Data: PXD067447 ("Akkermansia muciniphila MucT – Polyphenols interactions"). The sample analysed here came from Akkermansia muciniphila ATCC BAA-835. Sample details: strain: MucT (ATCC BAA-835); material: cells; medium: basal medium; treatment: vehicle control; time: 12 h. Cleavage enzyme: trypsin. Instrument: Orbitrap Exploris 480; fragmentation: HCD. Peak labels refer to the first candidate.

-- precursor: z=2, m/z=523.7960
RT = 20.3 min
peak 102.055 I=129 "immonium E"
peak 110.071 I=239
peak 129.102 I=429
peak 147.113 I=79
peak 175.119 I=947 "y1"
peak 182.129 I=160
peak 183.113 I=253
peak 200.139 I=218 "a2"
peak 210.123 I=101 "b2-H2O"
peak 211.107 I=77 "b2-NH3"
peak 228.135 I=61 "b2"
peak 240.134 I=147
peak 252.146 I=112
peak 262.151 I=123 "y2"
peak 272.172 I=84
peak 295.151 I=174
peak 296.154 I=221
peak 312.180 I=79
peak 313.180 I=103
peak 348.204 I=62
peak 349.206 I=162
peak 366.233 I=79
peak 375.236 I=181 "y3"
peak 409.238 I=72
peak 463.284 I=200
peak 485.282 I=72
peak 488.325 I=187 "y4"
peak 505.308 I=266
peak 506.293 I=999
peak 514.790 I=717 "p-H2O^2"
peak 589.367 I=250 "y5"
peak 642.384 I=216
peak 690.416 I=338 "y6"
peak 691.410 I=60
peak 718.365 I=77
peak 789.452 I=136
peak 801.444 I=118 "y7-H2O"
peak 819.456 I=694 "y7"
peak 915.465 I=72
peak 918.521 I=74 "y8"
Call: QVETTLLSR [confident]
Calculated mass: 1045.5768 Da
Backbone bonds with an ion: 8 of 8
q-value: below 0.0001
From protein: Protein translocase subunit SecY (secY, B2UQN0)
Residues: 440-448
Organism: Akkermansia muciniphila
Precursor neutral mass: 1045.577 Da
Order not shown by the fragments: none